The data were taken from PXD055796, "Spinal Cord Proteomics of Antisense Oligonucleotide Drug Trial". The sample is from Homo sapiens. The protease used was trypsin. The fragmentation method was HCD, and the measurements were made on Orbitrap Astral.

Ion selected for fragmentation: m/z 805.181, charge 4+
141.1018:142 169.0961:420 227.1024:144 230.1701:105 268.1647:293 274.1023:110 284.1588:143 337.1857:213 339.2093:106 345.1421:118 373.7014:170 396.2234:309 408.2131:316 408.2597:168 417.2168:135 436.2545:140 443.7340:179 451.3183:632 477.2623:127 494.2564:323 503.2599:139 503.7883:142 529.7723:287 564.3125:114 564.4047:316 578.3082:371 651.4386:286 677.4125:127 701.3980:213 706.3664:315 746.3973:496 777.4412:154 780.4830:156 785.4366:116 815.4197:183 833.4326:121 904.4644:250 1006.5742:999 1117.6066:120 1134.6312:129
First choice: (+304.21)-GDTPASATAGDTLSVPAPAVQPEESLK(+304.21) (prob. 0.99)
Modifications: a TMTpro tag on the N-terminus and a TMTpro tag on K27 | Theoretical neutral mass: 3216.7011 Da | Intensity explained: 73% | Observed mass: 3216.695 Da
Annotated peaks: y6 = 1006.57 | y1 = 451.32 | b5 = 746.40 | int. PA = 169.10 | b3 = 578.31 | y2 = 564.40 | int. PAVQ = 396.22 | int. VPA = 268.16 | y3 = 651.44 | b7 = 904.46 | int. PAPA = 337.19 | y10^2 = 701.40 | b6-18 = 815.42 | y4 = 780.48 | int. PE = 227.10 | int. SVP = 284.16 | int. PA-28 = 141.10 | y6^2 = 503.79 | int. PAPAV = 436.25 | y7 = 1134.63 | b2 = 477.26 | b6 = 833.43 | y7-17 = 1117.61 | int. TAGD = 345.14 | y12^2 = 785.44 | int. PAPAVQ = 564.31 | int. GDT = 274.10